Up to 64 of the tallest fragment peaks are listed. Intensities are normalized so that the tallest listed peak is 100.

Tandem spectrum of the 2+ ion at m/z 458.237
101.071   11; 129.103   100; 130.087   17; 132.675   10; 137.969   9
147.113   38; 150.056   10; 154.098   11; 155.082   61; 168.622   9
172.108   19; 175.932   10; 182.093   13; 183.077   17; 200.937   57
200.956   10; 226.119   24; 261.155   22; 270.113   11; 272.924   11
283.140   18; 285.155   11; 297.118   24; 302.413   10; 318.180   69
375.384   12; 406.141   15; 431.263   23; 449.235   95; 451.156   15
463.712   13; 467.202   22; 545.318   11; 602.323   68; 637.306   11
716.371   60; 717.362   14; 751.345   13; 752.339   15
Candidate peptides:
1. QANGNLGNK - 99%
Explained intensity: 66%; Bonds covered: 6 of 8; Protein's organism: Homo sapiens; Order taken from the database: Q1-A2, G4-N5
Fragment annotation: 129.103 [y1-H2O], 449.235 [prec-H2O²⁺], 318.180 [y3], 602.323 [y6], 716.371 [y7], 147.113 [y1], 297.118 [b3-NH3], 431.263 [y4], 467.202 [b5-H2O], 261.155 [y2], 172.108 [a2], 130.087 [y1-NH3], 183.077 [b2-NH3], 752.339 [b8-NH3], 182.093 [b2-H2O], 751.345 [b8-H2O], 637.306 [b7-H2O], 101.071 [a1], 285.155 [int GNL]

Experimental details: Sample from Homo sapiens. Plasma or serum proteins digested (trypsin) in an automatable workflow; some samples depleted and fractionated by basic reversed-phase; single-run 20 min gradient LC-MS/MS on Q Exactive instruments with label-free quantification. The peptides come from proteins digested with trypsin. MS2 fragmentation method: HCD.